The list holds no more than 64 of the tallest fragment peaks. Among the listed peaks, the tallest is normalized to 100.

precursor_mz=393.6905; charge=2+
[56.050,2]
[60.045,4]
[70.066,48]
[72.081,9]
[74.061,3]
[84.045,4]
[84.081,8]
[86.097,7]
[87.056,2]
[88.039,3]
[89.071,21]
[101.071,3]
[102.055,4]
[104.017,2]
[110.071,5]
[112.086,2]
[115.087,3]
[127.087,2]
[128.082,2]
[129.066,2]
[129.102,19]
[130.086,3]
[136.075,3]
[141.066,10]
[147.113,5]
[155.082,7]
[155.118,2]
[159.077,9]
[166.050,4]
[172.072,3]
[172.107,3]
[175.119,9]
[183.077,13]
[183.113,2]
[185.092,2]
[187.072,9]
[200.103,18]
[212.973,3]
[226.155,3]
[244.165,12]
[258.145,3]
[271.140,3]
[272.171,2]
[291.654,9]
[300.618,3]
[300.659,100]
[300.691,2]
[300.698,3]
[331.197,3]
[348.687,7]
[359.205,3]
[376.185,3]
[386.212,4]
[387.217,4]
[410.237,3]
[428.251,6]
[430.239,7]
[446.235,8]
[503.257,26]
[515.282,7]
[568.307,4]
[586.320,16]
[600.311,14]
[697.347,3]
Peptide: ADPGSSPR (confidence 0.99)
Modified residues: none
Calculated mass: 785.3668 Da
Precursor error: -0.4 ppm
Share of listed intensity explained: 50%
Bonds covered: 6 of 7
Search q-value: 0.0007
Observed mass: 785.366 Da
Residues whose order the peaks leave open: A1-D2
Peak assignments:
m/z 60.045: S immonium
m/z 70.066: P immonium
m/z 88.039: D immonium
m/z 112.086: R-NH3 immonium
m/z 127.087: internal PG-CO
m/z 155.082: internal PG
m/z 159.077: a2
m/z 175.119: y1
m/z 185.092: internal SP
m/z 187.072: b2
m/z 272.171: y2
m/z 291.654: y6-H2O²⁺
m/z 300.659: y6²⁺
m/z 359.205: y3
m/z 446.235: y4
m/z 503.257: y5
m/z 600.311: y6

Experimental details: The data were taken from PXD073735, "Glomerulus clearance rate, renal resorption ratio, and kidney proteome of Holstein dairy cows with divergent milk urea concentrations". The sample originates from Bos taurus. Experimental condition: strain: German Holstein; material: kidney cortex and medulla; medium: total mixed ration, 15% crude protein. Proteins were digested with trypsin. Tandem mass spectra were obtained on Q Exactive HF.